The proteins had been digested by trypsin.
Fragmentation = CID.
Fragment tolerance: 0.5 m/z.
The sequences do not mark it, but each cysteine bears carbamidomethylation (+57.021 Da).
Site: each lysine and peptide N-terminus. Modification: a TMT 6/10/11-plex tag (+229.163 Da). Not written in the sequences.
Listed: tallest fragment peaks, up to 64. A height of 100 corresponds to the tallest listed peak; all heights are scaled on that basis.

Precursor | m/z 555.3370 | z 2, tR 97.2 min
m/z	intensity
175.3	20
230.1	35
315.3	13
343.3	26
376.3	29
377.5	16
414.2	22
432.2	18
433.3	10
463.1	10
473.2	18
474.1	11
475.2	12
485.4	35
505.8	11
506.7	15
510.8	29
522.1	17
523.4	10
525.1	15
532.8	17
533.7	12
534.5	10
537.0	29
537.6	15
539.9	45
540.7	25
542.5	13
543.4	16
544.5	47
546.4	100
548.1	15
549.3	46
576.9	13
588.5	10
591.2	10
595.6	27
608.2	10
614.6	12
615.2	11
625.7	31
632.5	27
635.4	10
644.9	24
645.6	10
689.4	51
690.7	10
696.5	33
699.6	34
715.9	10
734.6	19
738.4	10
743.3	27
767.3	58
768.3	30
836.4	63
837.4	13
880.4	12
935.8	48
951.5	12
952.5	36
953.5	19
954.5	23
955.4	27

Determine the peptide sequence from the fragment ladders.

The precursor at m/z 555.3370 with charge 2+ has a neutral mass of 1108.659 Da.

The y ladder begins at 19.018 (water plus a proton) and is read from the C-terminus:
y1 175.3: +156.3 = R
y 625.7: +450.4 = a stretch of undetermined residues
y 696.5: +70.8 = A
y 767.3: +70.8 = A
What remains between the final y ion and the whole peptide (MH+)? 342.4 = L/I with the terminal +229.16

b series from the N-terminal end, starting value H+ (1.007):
b1 343.3: +342.3 = L/I with the terminal +229.16
b2 414.2: +70.9 = A
b3 485.4: +71.2 = A
b4 632.5: +147.1 = F
b5 689.4: +56.9 = G
b6 836.4: +147.0 = F
b7 935.8: +99.4 = V
Gap between the last b ion and the whole peptide (MH+, less water): 155.9 = R

Peptide: LAAFGFVR | calculated mass: 1108.660 Da. Telling L from I takes more than these masses.

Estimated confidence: 99%
Marked peaks:
546.4: precursor-H2O++
836.4: b6
767.3: y7
689.4: b5
935.8: b7
485.4: b3
696.5: y6
625.7: y5
768.3: y7 M+1
632.5: b4
343.3: b1
414.2: b2
175.3: y1
315.3: a1
837.4: b6 M+1